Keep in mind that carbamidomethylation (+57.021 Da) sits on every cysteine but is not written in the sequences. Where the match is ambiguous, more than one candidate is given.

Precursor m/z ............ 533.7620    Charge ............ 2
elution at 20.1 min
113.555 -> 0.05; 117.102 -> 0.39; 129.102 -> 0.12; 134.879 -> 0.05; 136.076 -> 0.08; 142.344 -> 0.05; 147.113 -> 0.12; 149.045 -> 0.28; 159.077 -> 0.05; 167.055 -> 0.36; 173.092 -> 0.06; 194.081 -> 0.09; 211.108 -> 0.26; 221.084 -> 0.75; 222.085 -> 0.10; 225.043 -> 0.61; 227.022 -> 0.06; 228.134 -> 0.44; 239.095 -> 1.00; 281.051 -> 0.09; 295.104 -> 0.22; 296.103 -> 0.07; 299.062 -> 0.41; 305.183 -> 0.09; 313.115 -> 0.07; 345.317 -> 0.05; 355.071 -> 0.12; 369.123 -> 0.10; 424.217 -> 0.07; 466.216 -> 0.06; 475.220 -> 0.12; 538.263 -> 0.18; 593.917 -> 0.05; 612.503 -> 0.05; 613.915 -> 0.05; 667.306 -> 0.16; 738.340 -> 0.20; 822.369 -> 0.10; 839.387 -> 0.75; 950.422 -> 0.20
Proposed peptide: VQTAENNYK 0.99
Share of listed intensity explained: 34%
Cleavages seen: 6 of 8
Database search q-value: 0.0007
From protein: F-BAR domain-containing protein (EHI_065490, B1N368)
Protein positions: 187-195
Organism: Entamoeba histolytica
Order not fixed by the main ion series: V1-Q2, N7-Y8
Ion assignments:
129.102  y1-H2O
136.076  immonium Y
147.113  y1
211.108  b2-NH3
228.134  b2
424.217  y3
475.220  y8-H2O 2+
538.263  y4
667.306  y5
738.340  y6
822.369  y7-NH3
839.387  y7
950.422  y8-NH3

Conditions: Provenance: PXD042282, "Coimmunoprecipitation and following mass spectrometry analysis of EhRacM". Organism: Entamoeba histolytica HM-1:IMSS. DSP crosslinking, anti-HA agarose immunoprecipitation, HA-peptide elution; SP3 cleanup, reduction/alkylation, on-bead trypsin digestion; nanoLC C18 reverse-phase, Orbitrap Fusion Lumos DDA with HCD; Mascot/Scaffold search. Experimental condition: strain: HM-1:IMSS; material: trophozoites; genotype: empty vector (pEhEx-HA mock); treatment: DSP crosslinking; medium: BIS medium; extract: anti-HA co-immunoprecipitation eluate. Enzyme: trypsin. The instrument in this experiment was Orbitrap Fusion Lumos.